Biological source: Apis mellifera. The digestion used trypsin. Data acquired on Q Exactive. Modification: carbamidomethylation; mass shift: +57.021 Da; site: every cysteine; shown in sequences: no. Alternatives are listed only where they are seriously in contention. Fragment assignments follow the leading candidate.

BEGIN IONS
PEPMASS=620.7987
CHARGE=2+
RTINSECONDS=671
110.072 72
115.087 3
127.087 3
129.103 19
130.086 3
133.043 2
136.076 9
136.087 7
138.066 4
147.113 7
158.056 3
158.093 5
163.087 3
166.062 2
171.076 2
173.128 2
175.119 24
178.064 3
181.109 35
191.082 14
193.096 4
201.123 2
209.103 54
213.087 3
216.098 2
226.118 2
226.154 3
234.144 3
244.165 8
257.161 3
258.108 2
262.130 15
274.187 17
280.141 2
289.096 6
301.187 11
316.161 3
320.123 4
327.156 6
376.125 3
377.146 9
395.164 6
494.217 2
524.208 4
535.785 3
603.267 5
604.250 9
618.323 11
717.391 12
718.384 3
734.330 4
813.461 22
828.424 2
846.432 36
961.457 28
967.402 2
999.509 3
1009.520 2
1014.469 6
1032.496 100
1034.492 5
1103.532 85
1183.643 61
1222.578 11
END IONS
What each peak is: imm(H) = 110.072 | y1-NH3 = 158.093 | y1 = 175.119 | a2 = 181.109 | b2 = 209.103 | int SQ = 216.098 | y2-NH3 = 257.161 | int QE = 258.108 | b3-H2O = 262.130 | y2 = 274.187 | b3 = 280.141 | b4 = 395.164 | b5 = 524.208 | y5 = 618.323 | y6 = 717.391 | y7-H2O = 828.424 | y7 = 846.432 | y8 = 961.457 | y9 = 1032.496 | y10 = 1103.532
Top hit: HAADEVSQEVR (confident)
Modifications: none
Calculated monoisotopic mass: 1239.5844 Da
Precursor mass error: -1.2 ppm
Protein match: Microtubule-associated protein futsch isoform X1 (LOC409051, A0A7M7L2Y3)
Residues: 2681-2691
Taxon: Apis mellifera